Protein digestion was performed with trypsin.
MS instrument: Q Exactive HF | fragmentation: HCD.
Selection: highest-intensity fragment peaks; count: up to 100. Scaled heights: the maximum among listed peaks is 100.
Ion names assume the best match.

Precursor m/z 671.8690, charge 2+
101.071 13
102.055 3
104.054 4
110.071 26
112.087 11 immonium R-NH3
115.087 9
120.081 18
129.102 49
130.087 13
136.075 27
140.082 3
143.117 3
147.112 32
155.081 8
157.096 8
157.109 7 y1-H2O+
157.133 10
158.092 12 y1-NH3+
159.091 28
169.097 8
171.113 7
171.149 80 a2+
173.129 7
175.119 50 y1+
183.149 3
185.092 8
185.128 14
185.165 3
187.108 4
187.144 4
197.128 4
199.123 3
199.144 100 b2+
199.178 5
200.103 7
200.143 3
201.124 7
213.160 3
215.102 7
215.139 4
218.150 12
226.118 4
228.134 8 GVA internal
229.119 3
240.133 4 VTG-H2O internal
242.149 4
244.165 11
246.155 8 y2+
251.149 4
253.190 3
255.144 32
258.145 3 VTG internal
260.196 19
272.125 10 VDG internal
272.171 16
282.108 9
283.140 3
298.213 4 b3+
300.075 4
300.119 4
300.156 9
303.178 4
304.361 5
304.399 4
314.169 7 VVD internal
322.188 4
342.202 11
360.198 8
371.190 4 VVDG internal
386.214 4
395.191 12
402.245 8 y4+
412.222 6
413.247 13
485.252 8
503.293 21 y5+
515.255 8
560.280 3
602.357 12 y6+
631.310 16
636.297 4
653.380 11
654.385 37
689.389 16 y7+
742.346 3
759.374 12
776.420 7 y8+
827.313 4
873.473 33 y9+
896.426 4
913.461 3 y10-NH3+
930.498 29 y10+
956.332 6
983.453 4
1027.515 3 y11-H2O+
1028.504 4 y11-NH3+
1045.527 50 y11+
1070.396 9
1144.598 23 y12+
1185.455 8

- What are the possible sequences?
  1. VVVDGPSSVTGVAR	near certain